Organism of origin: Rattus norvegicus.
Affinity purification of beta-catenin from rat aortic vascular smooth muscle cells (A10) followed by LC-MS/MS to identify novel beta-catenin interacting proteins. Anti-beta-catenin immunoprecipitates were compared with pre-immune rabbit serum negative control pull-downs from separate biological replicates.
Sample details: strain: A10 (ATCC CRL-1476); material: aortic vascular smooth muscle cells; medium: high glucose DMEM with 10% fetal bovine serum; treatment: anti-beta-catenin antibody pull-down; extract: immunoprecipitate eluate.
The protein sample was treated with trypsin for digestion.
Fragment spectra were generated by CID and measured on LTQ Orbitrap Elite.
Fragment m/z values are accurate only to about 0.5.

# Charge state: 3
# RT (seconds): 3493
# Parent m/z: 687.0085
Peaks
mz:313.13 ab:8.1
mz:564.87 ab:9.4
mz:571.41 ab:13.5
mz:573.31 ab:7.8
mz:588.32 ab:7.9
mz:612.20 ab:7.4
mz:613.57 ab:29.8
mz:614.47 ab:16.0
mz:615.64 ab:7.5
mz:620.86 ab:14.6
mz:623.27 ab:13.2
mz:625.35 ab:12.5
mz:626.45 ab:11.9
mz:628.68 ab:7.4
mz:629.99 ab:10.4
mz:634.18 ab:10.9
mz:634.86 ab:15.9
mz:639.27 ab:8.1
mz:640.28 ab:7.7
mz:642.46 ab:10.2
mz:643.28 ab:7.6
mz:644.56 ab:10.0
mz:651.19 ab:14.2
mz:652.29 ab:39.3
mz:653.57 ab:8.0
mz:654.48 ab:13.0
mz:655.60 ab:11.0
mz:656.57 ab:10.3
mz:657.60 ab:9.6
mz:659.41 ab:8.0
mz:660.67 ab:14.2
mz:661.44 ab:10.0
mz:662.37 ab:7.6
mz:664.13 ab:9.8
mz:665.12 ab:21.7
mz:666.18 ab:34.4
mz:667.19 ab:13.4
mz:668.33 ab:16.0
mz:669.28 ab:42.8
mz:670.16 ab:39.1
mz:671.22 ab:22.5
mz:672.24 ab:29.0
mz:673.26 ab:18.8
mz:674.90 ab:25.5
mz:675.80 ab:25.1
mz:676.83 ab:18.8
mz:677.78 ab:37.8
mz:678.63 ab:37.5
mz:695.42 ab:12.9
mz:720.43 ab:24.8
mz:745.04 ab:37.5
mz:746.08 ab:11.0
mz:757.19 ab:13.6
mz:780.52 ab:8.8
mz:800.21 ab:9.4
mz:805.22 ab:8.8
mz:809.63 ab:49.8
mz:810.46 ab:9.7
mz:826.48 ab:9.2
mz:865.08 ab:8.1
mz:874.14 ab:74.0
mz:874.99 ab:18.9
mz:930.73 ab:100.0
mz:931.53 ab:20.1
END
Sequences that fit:
#1 (cam)-AALEEVYPDLTPEENRR - unlikely
Precursor neutral mass: 2058.004 Da
Assigned peaks:
b3+ or y2-H2O+ 313.13
b6-H2O+ 652.29
y11++ 695.42
y12++ 745.04
y13++ 809.63
b15++ or y14-H2O++ 865.08
y14++ 874.14
y15++ 930.73